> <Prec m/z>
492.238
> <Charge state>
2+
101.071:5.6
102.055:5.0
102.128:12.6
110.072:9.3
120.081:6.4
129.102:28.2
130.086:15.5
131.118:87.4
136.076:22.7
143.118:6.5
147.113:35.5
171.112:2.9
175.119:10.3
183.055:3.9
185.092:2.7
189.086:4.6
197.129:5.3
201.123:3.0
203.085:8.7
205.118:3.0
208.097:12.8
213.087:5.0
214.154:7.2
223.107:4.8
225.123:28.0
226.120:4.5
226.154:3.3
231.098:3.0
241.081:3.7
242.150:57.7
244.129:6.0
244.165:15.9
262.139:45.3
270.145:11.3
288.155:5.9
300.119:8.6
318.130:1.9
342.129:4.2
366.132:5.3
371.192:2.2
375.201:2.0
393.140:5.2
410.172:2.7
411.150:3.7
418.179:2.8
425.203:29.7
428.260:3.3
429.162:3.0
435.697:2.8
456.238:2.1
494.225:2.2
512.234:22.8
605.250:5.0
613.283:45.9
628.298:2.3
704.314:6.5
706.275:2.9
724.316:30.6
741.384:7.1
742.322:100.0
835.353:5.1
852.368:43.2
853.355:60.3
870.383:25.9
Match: LQETSYDK
Estimated confidence: high, 99%
Modified residues: none
Calculated monoisotopic mass: 982.4607 Da
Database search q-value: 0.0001
Protein: Translationally-controlled tumor protein homolog (tpt1, Q9DGK4)
Position in protein: 77-84
Species: Danio rerio
Precursor neutral mass: 982.461 Da
Residues the ladder does not order: none
What each peak is:
| m/z | ion |
|---|---|
| 101.071 | immonium Q |
| 102.055 | immonium E |
| 129.102 | y1-H2O |
| 130.086 | y1-NH3 |
| 136.076 | immonium Y |
| 147.113 | y1 |
| 189.086 | internal TS |
| 213.087 | internal ET-H2O |
| 214.154 | a2 |
| 225.123 | b2-NH3 |
| 231.098 | internal ET |
| 242.150 | b2 |
| 244.129 | y2-H2O |
| 262.139 | y2 |
| 300.119 | internal ETS-H2O |
| 318.130 | internal ETS |
| 366.132 | internal SYD |
| 371.192 | b3 |
| 425.203 | y3 |
| 435.697 | y7++ |
| 494.225 | y4-H2O |
| 512.234 | y4 |
| 613.283 | y5 |
| 724.316 | y6-H2O |
| 742.322 | y6 |
| 852.368 | y7-H2O |
| 853.355 | y7-NH3 |
| 870.383 | y7 |

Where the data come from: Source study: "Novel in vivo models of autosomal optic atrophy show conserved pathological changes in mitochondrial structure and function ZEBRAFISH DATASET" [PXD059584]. The sample was obtained from Danio rerio. enzyme=trypsin. MS used: Q Exactive. Peaks come from MaxQuant's processed lists, in which most multiply charged fragments are given as 1+.